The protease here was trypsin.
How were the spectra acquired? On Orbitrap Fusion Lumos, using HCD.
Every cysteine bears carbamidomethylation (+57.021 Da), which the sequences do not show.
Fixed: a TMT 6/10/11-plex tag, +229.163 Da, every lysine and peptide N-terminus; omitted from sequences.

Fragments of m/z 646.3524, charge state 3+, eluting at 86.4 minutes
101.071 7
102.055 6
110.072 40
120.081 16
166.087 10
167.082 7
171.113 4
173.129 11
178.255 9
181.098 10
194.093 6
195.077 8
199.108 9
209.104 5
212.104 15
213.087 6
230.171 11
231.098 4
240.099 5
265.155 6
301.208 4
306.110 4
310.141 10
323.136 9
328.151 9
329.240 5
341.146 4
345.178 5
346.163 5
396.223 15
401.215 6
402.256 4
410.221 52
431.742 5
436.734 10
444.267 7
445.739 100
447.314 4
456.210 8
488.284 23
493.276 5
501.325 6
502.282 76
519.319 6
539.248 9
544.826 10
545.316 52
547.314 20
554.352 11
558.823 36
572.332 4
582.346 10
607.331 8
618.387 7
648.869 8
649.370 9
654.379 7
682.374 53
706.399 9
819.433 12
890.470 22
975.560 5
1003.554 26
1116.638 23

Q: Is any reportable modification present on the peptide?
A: None.

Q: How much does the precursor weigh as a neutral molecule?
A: 1936.035 Da, from (m/z − 1.00728) × 3.

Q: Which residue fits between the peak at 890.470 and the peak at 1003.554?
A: The spacing of 113.084 matches leucine or isoleucine (L/I), whose residue mass is 113.084.

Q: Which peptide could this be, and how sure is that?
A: VTDHHAIIPTEQTVF
Match confidence: 0.99
Could also be: none close

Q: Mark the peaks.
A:
b6(2+)	445.74
b7(2+)	502.28
b4	682.37
b5(2+)	410.22
b3	545.32
imm H	110.07
b8(2+)	558.82
b7	1003.55
b8	1116.64
b6	890.47
imm F	120.08
b5	819.43
tag ion	230.17
PTE-H2O internal	310.14
y1	166.09
b6-H2O(2+)	436.73
PT-H2O internal	181.10
PT internal	199.11
PTE internal	328.15
b10-H2O(2+) 13C	649.37
b10-H2O(2+)	648.87
PTEQ internal	456.21
a4	654.38
imm Q	101.07
imm E	102.06
TE-H2O internal	213.09
y2	265.16
b5-H2O(2+)	401.22
b1	329.24
HA internal	209.10
b7-H2O(2+)	493.28
HHA internal	346.16
a7	975.56
PT-CO internal	171.11
TE internal	231.10

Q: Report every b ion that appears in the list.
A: b1, b3, b4, b5, b6, b7 and b8.

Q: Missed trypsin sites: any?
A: Zero.